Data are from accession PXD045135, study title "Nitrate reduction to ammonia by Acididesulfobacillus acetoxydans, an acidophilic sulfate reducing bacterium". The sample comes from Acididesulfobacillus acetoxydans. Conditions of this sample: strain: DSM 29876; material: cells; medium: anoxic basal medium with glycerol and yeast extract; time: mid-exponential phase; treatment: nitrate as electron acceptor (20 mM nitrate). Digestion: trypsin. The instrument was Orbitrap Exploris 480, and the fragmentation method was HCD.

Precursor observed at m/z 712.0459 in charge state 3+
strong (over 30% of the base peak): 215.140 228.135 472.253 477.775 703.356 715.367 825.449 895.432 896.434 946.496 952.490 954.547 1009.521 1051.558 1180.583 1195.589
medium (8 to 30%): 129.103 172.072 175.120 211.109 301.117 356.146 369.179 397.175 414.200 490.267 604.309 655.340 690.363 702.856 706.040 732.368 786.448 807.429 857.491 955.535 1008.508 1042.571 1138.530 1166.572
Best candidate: EITERPVPEEPAAERPVSK [good, 90%]
PTMs: none
Monoisotopic mass: 2133.1066 Da
Mass error: +4.3 ppm
Intensity explained: 43%
Bonds covered: 6 of 18
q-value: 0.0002
Taxon: Acididesulfobacillus acetoxydans
Neutral mass: 2133.116 Da
Labelled peaks: 786.448 [y7+] | 857.491 [y8+ +A] | 954.547 [y9+ +P] | 477.775 [y9++] | 655.340 [y12++ +PEE] | 946.496 [y17++] | 825.449 [b7+] | 1051.558 [b9+ +PE] | 1180.583 [b10+ +E] | 129.103 [y1-H2O+] | 1195.589 [y11-NH3+] | 807.429 [b7-H2O+] | 215.140 [a2+] | 706.040 [p-H2O+++] | 356.146 [internal PEE] | 369.179 [internal EPAA]